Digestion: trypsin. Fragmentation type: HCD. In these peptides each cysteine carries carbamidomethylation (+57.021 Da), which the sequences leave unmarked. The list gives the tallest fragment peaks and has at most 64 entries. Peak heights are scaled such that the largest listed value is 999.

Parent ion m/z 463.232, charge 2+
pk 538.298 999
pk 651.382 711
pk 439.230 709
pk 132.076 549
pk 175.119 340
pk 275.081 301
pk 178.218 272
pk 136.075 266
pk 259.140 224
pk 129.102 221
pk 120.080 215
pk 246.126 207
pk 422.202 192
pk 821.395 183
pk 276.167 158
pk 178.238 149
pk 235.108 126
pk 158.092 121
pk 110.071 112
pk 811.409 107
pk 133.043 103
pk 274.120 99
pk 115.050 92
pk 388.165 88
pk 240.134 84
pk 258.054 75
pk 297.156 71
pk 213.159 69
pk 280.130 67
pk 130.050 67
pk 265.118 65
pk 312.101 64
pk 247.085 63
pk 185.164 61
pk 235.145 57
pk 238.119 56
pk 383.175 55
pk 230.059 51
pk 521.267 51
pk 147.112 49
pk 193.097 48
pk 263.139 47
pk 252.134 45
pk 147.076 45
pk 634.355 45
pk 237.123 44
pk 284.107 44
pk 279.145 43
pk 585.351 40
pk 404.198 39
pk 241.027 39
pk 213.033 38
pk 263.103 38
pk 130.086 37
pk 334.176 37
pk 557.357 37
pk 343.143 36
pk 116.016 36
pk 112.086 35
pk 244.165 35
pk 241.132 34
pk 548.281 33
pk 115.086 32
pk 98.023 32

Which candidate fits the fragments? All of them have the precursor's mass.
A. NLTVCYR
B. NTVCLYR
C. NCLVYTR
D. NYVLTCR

The answer is C.

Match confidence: 99%
Fragment ions: 538.298: y4+, 651.382: y5+, 439.230: y3+, 175.119: y1+, 275.081: b2+, 136.075: imm(Y), 259.140: y2-NH3+, 246.126: int(CL-CO), 422.202: y3-NH3+, 276.167: y2+, 158.092: y1-NH3+, 811.409: y6+, 133.043: imm(C(cam)), 274.120: int(CL), 388.165: b3+, 258.054: b2-NH3+, 213.159: int(LV), 265.118: int(YT), 247.085: a2+, 185.164: int(LV-CO), 235.145: int(VY-CO), 521.267: y4-NH3+, 263.139: int(VY), 634.355: y5-NH3+, 237.123: int(YT-CO), 112.086: imm(R-NH3)